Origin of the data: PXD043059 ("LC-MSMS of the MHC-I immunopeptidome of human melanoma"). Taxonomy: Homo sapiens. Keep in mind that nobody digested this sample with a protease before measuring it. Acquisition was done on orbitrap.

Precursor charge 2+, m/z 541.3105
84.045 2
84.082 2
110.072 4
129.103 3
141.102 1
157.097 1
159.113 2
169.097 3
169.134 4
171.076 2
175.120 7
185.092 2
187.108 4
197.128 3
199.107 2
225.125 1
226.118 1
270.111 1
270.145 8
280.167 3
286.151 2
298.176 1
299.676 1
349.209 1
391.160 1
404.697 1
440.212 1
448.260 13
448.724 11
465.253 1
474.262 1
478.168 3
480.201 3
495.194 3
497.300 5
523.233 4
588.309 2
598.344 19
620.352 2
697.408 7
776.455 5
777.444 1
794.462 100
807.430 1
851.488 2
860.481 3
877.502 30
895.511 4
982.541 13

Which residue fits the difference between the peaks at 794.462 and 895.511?
The two peaks differ by 101.049; this matches threonine (T), residue mass 101.048.

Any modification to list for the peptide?
Negative.

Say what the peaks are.
m/z 794.462: y7
m/z 877.502: y8-H2O
m/z 598.344: y5
m/z 448.260: y8²⁺
m/z 982.541: y9
m/z 270.145: b3-H2O
m/z 175.120: y1
m/z 697.408: y6
m/z 776.455: y7-H2O
m/z 497.300: y4
m/z 895.511: y8
m/z 169.134: internal PV-CO
m/z 110.072: imm(H)
m/z 187.108: b2
m/z 197.128: internal PV
m/z 169.097: b2-H2O
m/z 280.167: internal TPV-H2O
m/z 159.113: a2
m/z 620.352: internal PVTGHK
m/z 84.082: imm(K-NH3)
m/z 199.107: internal TP
m/z 349.209: y6²⁺
m/z 299.676: y5²⁺
m/z 777.444: y7-NH3
m/z 298.176: internal TPV

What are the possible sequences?
1. VSTPVTGHKR: 0.99

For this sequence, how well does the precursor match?
The calculated value is m/z 541.3093, and the resulting error is +2.3 ppm.